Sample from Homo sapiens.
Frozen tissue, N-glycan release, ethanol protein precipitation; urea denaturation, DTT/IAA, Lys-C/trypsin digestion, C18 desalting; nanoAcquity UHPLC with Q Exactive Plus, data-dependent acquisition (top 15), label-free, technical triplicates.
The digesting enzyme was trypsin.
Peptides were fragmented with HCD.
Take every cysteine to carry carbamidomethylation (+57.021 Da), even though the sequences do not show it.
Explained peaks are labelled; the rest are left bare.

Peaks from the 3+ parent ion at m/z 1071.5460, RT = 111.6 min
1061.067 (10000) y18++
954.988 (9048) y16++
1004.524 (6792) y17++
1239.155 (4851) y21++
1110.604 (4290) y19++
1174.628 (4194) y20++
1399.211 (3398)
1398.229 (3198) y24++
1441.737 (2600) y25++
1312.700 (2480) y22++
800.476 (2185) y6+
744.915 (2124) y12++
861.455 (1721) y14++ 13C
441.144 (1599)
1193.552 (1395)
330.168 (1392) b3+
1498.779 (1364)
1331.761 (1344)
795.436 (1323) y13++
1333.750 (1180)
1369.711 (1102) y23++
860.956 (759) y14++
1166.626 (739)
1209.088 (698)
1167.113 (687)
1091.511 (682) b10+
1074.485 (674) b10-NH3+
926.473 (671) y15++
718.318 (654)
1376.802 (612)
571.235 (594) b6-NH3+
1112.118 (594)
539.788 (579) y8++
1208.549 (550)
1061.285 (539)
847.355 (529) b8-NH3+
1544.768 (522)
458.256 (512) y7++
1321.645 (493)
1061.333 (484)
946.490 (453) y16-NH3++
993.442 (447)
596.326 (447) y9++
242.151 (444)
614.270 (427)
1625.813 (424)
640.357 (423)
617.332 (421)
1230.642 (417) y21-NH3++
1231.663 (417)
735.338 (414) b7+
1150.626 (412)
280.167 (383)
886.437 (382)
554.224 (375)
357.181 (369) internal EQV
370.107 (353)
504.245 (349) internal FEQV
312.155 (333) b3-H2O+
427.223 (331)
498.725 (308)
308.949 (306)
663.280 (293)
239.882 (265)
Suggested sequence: SELSGNFEQVIVGMMTPTVLYDVQELRR selected as M+1, probability 90%
Calculated monoisotopic mass: 3210.6053 Da
Bond coverage: 18 of 27
From protein: Annexin A4 (ANXA4, P09525)
Residues: 70-97
Protein's organism: Homo sapiens
Residues the ladder does not order: S1-L3, P17-V19, V23-R28